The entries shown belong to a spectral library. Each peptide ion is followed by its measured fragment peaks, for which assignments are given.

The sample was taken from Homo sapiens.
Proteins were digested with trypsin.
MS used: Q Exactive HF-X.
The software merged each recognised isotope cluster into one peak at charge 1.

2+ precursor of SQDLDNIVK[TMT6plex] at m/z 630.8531
- 101.0708:6 [Imm-Q]
- 102.0548:9
- 105.0657:24
- 110.0711:54
- 112.0867:4
- 116.0704:24
- 120.0807:5
- 123.9884:4
- 136.0756:5
- 155.0813:6
- 173.1495:4
- 175.1188:25
- 176.1595:4
- 178.0531:25
- 181.0606:12
- 183.1127:5
- 184.0968:6
- 192.9987:8
- 199.0713:8 [b(2)-NH3+]
- 200.1391:4
- 201.1232:10
- 210.0251:89
- 211.0091:5
- 216.0977:38 [b(2)+]
- 226.0201:23
- 229.1182:12
- 230.0769:9
- 230.1699:67 [intact tag]
- 244.0925:12
- 248.1803:12
- 255.1452:4
- 272.1713:6
- 298.1368:4
- 313.1138:4 [b(3)-H2O+]
- 314.0979:18 [b(3)-NH3+]
- 331.1244:50 [b(3)+]
- 343.1604:7 [internal-LDN]
- 343.2534:5
- 361.2097:4
- 376.2752:73 [y(1)+]
- 386.2595:5
- 458.1874:4 [internal-DLDN]
- 473.3298:6
- 475.3440:100 [y(2)+]
- 481.7661:4
- 559.2307:6 [b(5)+]
- 560.2875:4
- 588.4280:23 [y(3)+]
- 591.3661:6
- 598.8624:6
- 685.4430:4 [y(4)-NH3+]
- 702.4717:21 [y(4)+]
- 721.4081:7
- 780.4449:4
- 788.3983:5
- 799.3589:9
- 808.4396:7
- 817.4985:23 [y(5)+]
- 819.4771:4
- 902.4406:8
- 930.5800:5 [y(6)+]
- 1045.6093:8 [y(7)+]
- 1187.5786:7
- 1260.7056:8 [precursor+]
Estimated confidence: 0.99